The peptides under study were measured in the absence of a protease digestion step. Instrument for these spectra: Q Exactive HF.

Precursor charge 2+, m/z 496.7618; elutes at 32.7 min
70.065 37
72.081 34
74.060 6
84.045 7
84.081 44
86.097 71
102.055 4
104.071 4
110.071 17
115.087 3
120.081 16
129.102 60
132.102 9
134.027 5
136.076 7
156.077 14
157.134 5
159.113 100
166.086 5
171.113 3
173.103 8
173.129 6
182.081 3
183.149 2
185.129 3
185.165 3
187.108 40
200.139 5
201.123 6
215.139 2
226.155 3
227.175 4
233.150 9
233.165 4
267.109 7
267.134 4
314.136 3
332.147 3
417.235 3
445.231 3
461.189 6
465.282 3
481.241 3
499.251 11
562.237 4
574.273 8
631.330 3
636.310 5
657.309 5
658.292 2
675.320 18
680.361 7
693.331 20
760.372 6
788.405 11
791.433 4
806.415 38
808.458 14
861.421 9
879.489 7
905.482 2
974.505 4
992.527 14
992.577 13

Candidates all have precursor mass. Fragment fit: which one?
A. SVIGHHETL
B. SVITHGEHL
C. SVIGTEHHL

Answer A: SVIGHHETL.

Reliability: confident, 99%
Fragment ions:
* 72.081 = V immonium
* 74.060 = T immonium
* 84.045 = E-H2O immonium
* 86.097 = L/I immonium
* 102.055 = E immonium
* 110.071 = H immonium
* 132.102 = y_1+
* 159.113 = a_2+
* 171.113 = internal-IG
* 187.108 = b_2+
* 215.139 = y_2-H2O+
* 233.150 = y_2+
* 267.109 = internal-HE
* 332.147 = internal-GHH
* 445.231 = internal-IGHH
* 461.189 = internal-GHHE
* 481.241 = y_4-H2O+
* 499.251 = y_4+
* 631.330 = b_6+
* 636.310 = y_5+
* 675.320 = y_6-H2O+
* 693.331 = y_6+
* 760.372 = b_7+
* 788.405 = y_7-H2O+
* 806.415 = y_7+
* 861.421 = b_8+
* 905.482 = y_8+